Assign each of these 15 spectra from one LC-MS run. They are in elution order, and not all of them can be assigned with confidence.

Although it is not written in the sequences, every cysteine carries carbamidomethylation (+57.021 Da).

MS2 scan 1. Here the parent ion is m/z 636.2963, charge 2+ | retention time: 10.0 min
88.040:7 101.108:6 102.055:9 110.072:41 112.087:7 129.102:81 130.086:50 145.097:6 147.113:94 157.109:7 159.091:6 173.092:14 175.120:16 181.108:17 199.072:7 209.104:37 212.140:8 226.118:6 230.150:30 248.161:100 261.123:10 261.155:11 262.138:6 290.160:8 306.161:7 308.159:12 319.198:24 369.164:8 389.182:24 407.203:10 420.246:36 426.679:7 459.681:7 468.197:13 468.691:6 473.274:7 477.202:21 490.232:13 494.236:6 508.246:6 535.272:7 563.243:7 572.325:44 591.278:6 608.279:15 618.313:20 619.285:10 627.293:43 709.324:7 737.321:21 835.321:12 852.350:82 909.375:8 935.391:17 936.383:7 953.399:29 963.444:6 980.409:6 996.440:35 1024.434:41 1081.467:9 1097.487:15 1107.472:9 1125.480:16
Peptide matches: {"RSYSNEDTATK": "almost certain"}
Peaks accounted for: 248.161 (y2), 147.113 (y1), 852.350 (b7), 129.102 (y1-H2O), 130.086 (y1-NH3), 627.293 (precursor-H2O++), 1024.434 (b9), 420.246 (y4), 996.440 (a9), 230.150 (y2-H2O), 953.399 (b8), 319.198 (y3), 477.202 (b8++), 737.321 (b6), 935.391 (b8-H2O), 1125.480 (b10), 1097.487 (a10), 608.279 (b5), 173.092 (internal TA), 468.197 (b8-H2O++), 835.321 (b7-NH3), 407.203 (b3), 1107.472 (b10-H2O), 102.055 (imm(E)), 369.164 (b6++), 709.324 (a6), 112.087 (imm(R-NH3)), 426.679 (b7++), 563.243 (b10++), 88.040 (imm(D)), 535.272 (y5), 101.108 (imm(K)), 494.236 (b4), 145.097 (internal TA-CO), 468.691 (b8-NH3++)

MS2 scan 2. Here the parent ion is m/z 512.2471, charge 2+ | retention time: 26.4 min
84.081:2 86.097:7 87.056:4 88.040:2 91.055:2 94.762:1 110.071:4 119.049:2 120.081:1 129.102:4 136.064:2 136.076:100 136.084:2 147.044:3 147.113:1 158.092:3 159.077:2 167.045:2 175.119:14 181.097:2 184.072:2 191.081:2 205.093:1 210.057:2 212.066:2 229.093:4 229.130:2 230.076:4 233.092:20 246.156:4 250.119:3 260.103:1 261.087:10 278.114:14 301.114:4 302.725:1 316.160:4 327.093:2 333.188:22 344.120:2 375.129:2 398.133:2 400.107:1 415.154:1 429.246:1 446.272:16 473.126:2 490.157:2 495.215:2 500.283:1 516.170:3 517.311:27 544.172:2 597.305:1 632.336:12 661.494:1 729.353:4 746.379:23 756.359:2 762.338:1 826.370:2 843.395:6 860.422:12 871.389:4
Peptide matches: {"YNNEKAER": "highly likely"}
Peaks accounted for: 136.076 (imm(Y)), 746.379 (y6), 278.114 (b2), 175.119 (y1), 632.336 (y5), 860.422 (y7), 261.087 (b2-NH3), 843.395 (y7-NH3), 87.056 (imm(N)), 729.353 (y6-NH3), 229.093 (internal NN), 250.119 (a2), 158.092 (y1-NH3), 84.081 (imm(K-NH3)), 375.129 (b3-NH3), 260.103 (b2-H2O)

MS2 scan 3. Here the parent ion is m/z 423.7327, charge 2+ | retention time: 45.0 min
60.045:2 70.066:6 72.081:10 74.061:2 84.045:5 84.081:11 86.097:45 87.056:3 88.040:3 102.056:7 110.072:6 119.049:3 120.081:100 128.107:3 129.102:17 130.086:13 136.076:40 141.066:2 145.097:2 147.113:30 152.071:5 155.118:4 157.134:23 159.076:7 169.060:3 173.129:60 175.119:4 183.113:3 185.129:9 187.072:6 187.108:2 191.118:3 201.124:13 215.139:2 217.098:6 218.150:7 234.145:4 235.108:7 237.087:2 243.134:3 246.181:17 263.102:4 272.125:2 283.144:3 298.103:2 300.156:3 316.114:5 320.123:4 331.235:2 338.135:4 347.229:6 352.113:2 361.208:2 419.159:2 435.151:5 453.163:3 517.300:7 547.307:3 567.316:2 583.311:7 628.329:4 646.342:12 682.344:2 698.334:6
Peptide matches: {"SIEDAALK": "less likely", "LAEGISEK": "less likely", "IAEGLSEK": "less likely"}
Peaks accounted for (best match): 173.129 (a2), 86.097 (imm(L/I)), 147.113 (y1), 129.102 (y1-H2O), 130.086 (y1-NH3), 201.124 (b2), 646.342 (y6), 84.081 (imm(K-NH3)), 517.300 (y5), 102.056 (imm(E)), 84.045 (imm(E-H2O)), 316.114 (internal EDA), 628.329 (y6-H2O), 88.040 (imm(D)), 183.113 (b2-H2O), 298.103 (internal EDA-H2O), 682.344 (b7-H2O), 331.235 (y3), 60.045 (a1)

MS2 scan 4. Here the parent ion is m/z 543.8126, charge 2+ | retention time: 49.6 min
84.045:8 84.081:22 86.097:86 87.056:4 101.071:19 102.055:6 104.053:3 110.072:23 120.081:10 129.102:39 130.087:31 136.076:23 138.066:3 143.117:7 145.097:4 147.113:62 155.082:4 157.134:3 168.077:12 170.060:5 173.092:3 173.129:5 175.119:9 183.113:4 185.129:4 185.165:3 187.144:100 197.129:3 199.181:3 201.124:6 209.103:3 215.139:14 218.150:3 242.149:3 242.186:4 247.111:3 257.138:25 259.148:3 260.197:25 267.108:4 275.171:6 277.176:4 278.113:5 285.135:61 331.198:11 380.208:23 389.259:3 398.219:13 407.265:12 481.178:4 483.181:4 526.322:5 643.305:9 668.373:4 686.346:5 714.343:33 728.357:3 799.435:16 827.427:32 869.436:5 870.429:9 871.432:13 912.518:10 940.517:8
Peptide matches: {"REEEVALLK": "highly likely"}
Peaks accounted for: 86.097 (imm(L/I)), 147.113 (y1), 129.102 (y1-H2O), 714.343 (b6), 827.427 (b7), 130.087 (y1-NH3), 260.197 (y2), 84.081 (imm(K-NH3)), 799.435 (a7), 912.518 (a8), 643.305 (b5), 84.045 (imm(E-H2O)), 940.517 (b8), 102.055 (imm(E)), 686.346 (a6), 242.186 (y2-H2O)

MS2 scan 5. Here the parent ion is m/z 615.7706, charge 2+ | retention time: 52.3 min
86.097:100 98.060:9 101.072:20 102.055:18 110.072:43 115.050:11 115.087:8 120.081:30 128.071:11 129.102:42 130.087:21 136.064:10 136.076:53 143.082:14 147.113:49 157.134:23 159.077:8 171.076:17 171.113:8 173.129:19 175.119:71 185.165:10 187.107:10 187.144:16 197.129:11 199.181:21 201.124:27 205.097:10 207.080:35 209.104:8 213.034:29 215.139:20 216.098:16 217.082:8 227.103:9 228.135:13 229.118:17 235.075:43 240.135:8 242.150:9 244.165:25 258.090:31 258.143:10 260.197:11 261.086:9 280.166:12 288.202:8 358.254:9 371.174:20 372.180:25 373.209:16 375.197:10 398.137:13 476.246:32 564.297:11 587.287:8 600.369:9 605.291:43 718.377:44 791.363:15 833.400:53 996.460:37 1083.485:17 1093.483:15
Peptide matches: {"M(ox)SYDLETAER": "almost certain"}
Peaks accounted for: 86.097 (imm(L/I)), 175.119 (y1), 136.076 (imm(Y)), 833.400 (y7), 718.377 (y6), 235.075 (b2), 605.291 (y5), 996.460 (y8), 207.080 (a2), 476.246 (y4), 201.124 (internal DL-CO), 102.055 (imm(E)), 229.118 (internal DL), 1083.485 (y9), 171.076 (b2-CH4SO), 398.137 (b3), 375.197 (y3), 587.287 (y5-H2O)

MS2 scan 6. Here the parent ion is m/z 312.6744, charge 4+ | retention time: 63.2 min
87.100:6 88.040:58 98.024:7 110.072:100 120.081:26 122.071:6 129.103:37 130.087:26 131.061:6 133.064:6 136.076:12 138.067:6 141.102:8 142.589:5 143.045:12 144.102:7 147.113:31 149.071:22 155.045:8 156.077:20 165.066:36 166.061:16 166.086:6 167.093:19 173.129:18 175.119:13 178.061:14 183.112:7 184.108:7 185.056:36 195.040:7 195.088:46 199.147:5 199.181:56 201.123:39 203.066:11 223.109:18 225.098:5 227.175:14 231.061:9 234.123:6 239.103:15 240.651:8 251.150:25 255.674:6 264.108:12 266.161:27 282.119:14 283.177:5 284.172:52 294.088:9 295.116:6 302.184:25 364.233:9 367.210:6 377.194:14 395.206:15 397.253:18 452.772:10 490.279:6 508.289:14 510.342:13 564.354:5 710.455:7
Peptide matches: {"DDLGHSILIHK": "almost certain"}
Peaks accounted for: 110.072 (imm(H)), 88.040 (a1), 284.172 (y2), 129.103 (y1-H2O), 147.113 (y1), 266.161 (y2-H2O), 130.087 (y1-NH3), 302.184 (y8+++), 397.253 (y3), 395.206 (internal LGHS), 282.119 (internal GHS), 510.342 (y4), 264.108 (internal GHS-H2O), 203.066 (a2), 452.772 (y8++), 364.233 (internal LIH), 231.061 (b2), 710.455 (y6), 255.674 (y4++), 142.589 (y2++), 283.177 (y7+++)

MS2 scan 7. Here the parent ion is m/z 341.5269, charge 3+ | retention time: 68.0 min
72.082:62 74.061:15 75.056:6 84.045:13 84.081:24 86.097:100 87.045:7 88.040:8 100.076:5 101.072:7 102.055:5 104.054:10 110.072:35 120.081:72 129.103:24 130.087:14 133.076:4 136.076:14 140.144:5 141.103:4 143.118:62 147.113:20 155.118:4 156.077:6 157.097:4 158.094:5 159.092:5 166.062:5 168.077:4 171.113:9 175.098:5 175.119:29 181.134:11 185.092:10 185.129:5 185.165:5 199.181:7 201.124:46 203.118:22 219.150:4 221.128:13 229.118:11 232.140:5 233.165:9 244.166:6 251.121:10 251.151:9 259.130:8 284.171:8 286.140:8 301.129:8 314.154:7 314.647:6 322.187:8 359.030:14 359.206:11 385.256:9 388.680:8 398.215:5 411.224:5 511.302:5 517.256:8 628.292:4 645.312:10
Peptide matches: {"TFLLHYTK": "less likely"}
Peaks accounted for: 86.097 (imm(L/I)), 120.081 (imm(F)), 110.072 (imm(H)), 129.103 (y1-H2O), 84.081 (imm(K-NH3)), 147.113 (y1), 74.061 (y1++), 136.076 (imm(Y)), 130.087 (y1-NH3), 221.128 (a2), 322.187 (y5-H2O++), 511.302 (internal FLLH), 411.224 (y3)

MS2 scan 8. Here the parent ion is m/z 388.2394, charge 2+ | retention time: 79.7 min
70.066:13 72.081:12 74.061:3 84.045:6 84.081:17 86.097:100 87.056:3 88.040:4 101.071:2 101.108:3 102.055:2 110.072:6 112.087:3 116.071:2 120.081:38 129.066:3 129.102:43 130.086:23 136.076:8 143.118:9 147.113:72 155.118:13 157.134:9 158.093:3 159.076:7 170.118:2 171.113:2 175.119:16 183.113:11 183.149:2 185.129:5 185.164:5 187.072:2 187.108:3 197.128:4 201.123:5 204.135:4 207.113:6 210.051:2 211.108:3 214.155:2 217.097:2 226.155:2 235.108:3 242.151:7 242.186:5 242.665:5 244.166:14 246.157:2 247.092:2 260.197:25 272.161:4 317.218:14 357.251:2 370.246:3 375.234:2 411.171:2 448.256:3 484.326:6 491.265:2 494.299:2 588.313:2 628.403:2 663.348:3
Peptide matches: {"FSALLPK": "highly likely", "IASFIPK": "less likely"}
Peaks accounted for (best match): 86.097 (imm(L/I)), 147.113 (y1), 129.102 (y1-H2O), 120.081 (imm(F)), 130.086 (y1-NH3), 84.081 (imm(K-NH3)), 244.166 (y2), 70.066 (imm(P)), 157.134 (internal AL-CO), 159.076 (internal SA), 207.113 (a2), 185.129 (internal AL), 272.161 (internal SAL), 235.108 (b2), 101.108 (imm(K)), 226.155 (y2-H2O), 628.403 (y6), 217.097 (b2-H2O), 357.251 (y3)

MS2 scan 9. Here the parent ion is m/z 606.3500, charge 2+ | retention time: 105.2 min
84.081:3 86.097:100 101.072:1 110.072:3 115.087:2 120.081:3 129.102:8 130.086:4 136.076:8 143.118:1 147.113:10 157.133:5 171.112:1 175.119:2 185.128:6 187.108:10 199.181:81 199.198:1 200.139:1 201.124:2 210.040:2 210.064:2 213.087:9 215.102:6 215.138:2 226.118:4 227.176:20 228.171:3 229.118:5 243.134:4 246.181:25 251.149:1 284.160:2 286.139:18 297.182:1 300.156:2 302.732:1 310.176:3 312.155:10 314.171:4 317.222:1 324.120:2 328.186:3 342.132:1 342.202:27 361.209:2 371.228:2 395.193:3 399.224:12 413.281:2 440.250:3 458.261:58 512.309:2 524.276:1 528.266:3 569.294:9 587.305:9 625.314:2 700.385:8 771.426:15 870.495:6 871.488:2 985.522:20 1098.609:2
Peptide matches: {"IIDVAIEPDVK": "almost certain"}
Peaks accounted for: 86.097 (imm(L/I)), 199.181 (a2), 458.261 (y4), 342.202 (b3), 246.181 (y2), 985.522 (y9), 227.176 (b2), 286.139 (internal DVA), 771.426 (y7), 399.224 (internal IDVA), 147.113 (y1), 187.108 (internal DV-CO), 312.155 (internal PDV), 587.305 (y5), 569.294 (y5-H2O), 213.087 (internal PD), 129.102 (y1-H2O), 700.385 (y6), 215.102 (internal DV), 870.495 (y8), 185.128 (internal AI), 229.118 (internal ID), 157.133 (internal AI-CO), 130.086 (y1-NH3), 243.134 (internal IE), 314.171 (internal AIE), 328.186 (internal IDV), 84.081 (imm(K-NH3)), 228.171 (y2-H2O), 440.250 (y4-H2O), 361.209 (y3), 201.124 (internal ID-CO), 324.120 (internal EPD-H2O), 1098.609 (y10), 512.309 (b5), 215.138 (internal IE-CO), 143.118 (internal VA-CO), 342.132 (internal EPD), 171.112 (internal VA)

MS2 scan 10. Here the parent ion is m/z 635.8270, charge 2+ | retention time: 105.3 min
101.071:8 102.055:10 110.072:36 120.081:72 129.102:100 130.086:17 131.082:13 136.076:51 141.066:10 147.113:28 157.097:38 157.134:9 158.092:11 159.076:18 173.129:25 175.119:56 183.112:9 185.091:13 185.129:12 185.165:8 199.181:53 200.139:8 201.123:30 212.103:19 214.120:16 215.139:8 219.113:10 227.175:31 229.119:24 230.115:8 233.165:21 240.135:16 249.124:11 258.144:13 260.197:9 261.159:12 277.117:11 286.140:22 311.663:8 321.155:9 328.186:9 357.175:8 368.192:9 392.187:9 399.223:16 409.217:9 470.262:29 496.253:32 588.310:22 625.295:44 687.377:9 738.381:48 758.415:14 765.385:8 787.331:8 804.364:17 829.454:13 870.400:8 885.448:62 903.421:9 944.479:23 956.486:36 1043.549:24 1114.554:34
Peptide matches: {"GVGTAFLESAYR": "almost certain"}
Peaks accounted for: 129.102 (a2), 120.081 (imm(F)), 885.448 (y7), 175.119 (y1), 136.076 (imm(Y)), 738.381 (y6), 625.295 (y5), 157.097 (b2), 956.486 (y8), 1114.554 (y10), 496.253 (y4), 233.165 (internal FL-CO), 212.103 (internal GTA-H2O), 159.076 (internal GT), 240.135 (internal VGT-H2O), 214.120 (b3), 131.082 (internal GT-CO), 258.144 (internal VGT), 261.159 (internal FL), 158.092 (y1-NH3), 141.066 (internal GT-H2O), 219.113 (internal AF), 102.055 (imm(E)), 368.192 (b5-H2O), 321.155 (y2-NH3), 409.217 (y3), 230.115 (internal GTA)

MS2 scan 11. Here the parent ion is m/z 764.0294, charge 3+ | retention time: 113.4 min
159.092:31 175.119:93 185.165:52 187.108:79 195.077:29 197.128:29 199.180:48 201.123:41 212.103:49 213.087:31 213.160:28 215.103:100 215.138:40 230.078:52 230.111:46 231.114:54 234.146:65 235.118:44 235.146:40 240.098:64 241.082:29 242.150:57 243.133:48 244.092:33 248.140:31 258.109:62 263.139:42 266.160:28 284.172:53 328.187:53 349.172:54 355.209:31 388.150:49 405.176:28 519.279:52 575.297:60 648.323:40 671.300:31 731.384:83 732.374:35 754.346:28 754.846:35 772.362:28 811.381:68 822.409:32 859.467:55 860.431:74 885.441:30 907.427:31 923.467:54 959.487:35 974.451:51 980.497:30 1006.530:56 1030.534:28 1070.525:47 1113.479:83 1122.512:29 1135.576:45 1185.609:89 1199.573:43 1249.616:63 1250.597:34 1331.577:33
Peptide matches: {"NDNVPHMYAAFAVEGVGYAHK": "highly likely"}
Peaks accounted for: 1113.479 (b10), 731.384 (y7), 860.431 (y8), 575.297 (y5), 284.172 (y2), 230.078 (b2), 959.487 (y9), 1331.577 (b12), 355.209 (y3), 1030.534 (y10), 266.160 (y2-H2O)

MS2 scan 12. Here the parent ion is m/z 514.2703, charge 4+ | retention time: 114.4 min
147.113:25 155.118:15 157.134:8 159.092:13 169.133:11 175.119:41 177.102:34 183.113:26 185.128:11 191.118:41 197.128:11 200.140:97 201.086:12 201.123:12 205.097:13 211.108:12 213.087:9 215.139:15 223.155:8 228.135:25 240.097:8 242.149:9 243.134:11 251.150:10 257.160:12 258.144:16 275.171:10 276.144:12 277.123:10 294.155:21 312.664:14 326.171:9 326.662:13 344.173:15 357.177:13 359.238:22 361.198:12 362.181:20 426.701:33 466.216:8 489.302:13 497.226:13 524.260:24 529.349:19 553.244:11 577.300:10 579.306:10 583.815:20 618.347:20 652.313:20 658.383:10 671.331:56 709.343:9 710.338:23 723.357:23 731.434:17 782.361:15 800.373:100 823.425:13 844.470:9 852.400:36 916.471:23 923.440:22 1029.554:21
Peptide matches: {"RHGDSVAELTEQLETLQK": "almost certain"}
Peaks accounted for: 852.400 (b8), 426.701 (b8++), 147.113 (y1), 723.357 (b7), 710.338 (b13-NH3++), 362.181 (b7++), 652.313 (b6), 618.347 (y5), 731.434 (y6), 258.144 (y2-NH3), 326.662 (b6++), 489.302 (y4), 257.160 (y2-H2O), 553.244 (b5), 277.123 (b5++), 275.171 (y2), 466.216 (b4)
Looks chimeric with: NLEFYWR (2+), giving 175.119 (y1), 228.135 (b2), 357.177 (b3), 361.198 (y2), 524.260 (y3), 671.331 (y4), 800.373 (y5)

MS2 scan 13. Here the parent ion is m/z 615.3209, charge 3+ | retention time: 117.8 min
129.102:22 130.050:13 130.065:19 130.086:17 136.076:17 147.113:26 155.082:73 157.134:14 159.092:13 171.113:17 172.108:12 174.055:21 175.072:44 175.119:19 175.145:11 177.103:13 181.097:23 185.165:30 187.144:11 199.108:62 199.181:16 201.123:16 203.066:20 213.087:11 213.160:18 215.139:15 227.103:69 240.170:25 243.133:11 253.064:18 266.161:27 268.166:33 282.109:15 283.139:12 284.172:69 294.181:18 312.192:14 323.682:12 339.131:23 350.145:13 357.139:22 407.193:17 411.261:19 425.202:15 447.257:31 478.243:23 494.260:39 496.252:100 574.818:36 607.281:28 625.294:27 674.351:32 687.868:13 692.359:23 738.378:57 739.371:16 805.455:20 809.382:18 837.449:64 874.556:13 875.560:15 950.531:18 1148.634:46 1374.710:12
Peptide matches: {"DSPGLPEPTIVIEPDHK": "almost certain"}
Peaks accounted for: 496.252 (y4), 155.082 (internal PG), 227.103 (internal PE), 284.172 (y2), 837.449 (y7), 199.108 (internal PT), 738.378 (y6), 1148.634 (y10), 175.072 (a2), 494.260 (internal PGLPE), 574.818 (y10++), 268.166 (internal PGL), 185.165 (internal IV-CO), 607.281 (y5-H2O), 266.161 (y2-H2O), 625.294 (y5), 147.113 (y1), 339.131 (b4-H2O), 478.243 (y4-H2O), 181.097 (internal PT-H2O), 357.139 (b4), 129.102 (y1-H2O), 203.066 (b2), 411.261 (internal PTIV), 950.531 (y8), 213.160 (internal IV), 294.181 (internal PTI-H2O), 171.113 (internal GL), 130.086 (y1-NH3), 425.202 (internal PEPT), 215.139 (internal TI), 282.109 (b3-H2O), 312.192 (internal PTI), 687.868 (y12++), 350.145 (internal PDH), 187.144 (internal TI-CO), 243.133 (internal IE), 213.087 (internal PD)

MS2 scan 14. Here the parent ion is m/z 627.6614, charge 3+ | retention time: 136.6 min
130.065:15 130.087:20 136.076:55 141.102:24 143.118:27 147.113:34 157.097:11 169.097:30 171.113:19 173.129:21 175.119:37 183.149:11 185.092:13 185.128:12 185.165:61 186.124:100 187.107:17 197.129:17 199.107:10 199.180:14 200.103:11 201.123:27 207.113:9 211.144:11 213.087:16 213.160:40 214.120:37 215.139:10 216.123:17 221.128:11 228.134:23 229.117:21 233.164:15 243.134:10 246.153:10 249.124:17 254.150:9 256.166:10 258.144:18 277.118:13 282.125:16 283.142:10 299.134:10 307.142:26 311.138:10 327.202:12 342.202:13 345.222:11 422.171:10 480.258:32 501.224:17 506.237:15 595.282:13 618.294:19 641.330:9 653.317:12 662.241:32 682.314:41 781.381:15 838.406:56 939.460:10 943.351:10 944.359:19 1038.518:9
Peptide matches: {"LVETSEIASIGVSDFSAR": "almost certain"}
Peaks accounted for: 185.165 (a2), 838.406 (y8), 682.314 (y6), 213.160 (b2), 175.119 (y1), 480.258 (y4), 258.144 (internal SIG), 781.381 (y7), 342.202 (b3), 595.282 (y5), 246.153 (y2), 1038.518 (y10)

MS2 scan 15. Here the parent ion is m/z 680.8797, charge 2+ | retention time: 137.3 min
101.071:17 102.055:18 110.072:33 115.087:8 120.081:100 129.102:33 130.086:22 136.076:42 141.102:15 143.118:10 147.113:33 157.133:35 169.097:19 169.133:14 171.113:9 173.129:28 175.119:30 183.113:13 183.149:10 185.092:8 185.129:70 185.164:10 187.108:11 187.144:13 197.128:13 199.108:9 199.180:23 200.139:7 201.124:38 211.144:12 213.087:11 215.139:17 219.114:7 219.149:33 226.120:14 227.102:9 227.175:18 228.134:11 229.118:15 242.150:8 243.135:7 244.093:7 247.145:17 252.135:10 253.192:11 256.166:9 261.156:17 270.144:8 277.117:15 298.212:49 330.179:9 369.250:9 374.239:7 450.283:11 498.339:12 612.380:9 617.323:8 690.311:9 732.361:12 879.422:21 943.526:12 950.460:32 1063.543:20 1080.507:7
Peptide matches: {"LAILAFDENLNK": "almost certain"}
Peaks accounted for: 120.081 (imm(F)), 185.129 (b2), 298.212 (b3), 157.133 (a2), 129.102 (y1-H2O), 147.113 (y1), 950.460 (y8), 130.086 (y1-NH3), 879.422 (y7), 1063.543 (y9), 102.055 (imm(E)), 261.156 (y2), 369.250 (internal AILA), 617.323 (y5), 374.239 (y3)

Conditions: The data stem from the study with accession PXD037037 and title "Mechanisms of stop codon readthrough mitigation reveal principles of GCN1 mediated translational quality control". Species listed for the study: Caenorhabditis elegans and Homo sapiens. The digestion used trypsin. Setup: Q Exactive HF, HCD.